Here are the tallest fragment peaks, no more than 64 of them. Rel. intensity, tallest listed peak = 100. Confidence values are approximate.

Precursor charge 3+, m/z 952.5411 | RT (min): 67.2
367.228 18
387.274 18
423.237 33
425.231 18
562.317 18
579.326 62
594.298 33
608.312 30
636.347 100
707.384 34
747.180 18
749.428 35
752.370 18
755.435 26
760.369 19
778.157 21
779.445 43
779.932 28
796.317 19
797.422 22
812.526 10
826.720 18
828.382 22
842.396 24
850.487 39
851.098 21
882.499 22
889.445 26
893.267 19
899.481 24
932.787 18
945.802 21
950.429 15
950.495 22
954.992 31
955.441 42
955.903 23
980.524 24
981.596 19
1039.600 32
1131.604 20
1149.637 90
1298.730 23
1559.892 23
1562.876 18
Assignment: GDVKELLLLDVTPLSLGIETLGGVFTR - very likely
Modified residues: none | Formula: C130H219N31O40 | Cleavages seen: 10 of 26 | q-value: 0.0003 | Observed mass: 2854.601 Da
What each peak is:
367.228 18 unassigned
387.274 18 unassigned
423.237 33 y3
425.231 18 unassigned
562.317 18 unassigned
579.326 62 y5
594.298 33 unassigned
608.312 30 unassigned
636.347 100 y6
707.384 34 unassigned
747.180 18 unassigned
749.428 35 y7
752.370 18 unassigned
755.435 26 b7
760.369 19 unassigned
778.157 21 unassigned
779.445 43 unassigned
779.932 28 unassigned
796.317 19 unassigned
797.422 22 unassigned
812.526 10 unassigned
826.720 18 unassigned
828.382 22 unassigned
842.396 24 unassigned
850.487 39 y8
851.098 21 unassigned
882.499 22 b17++
889.445 26 unassigned
893.267 19 unassigned
899.481 24 unassigned
932.787 18 unassigned
945.802 21 unassigned
950.429 15 unassigned
950.495 22 unassigned
954.992 31 unassigned
955.441 42 unassigned
955.903 23 unassigned
980.524 24 unassigned
981.596 19 b9
1039.600 32 unassigned
1131.604 20 y11-H2O
1149.637 90 y11
1298.730 23 unassigned
1559.892 23 y15
1562.876 18 unassigned

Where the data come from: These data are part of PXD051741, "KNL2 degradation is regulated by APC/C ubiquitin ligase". The sample was obtained from Arabidopsis thaliana. Enzyme used for proteolysis: trypsin. What were the spectra measured on? maXis.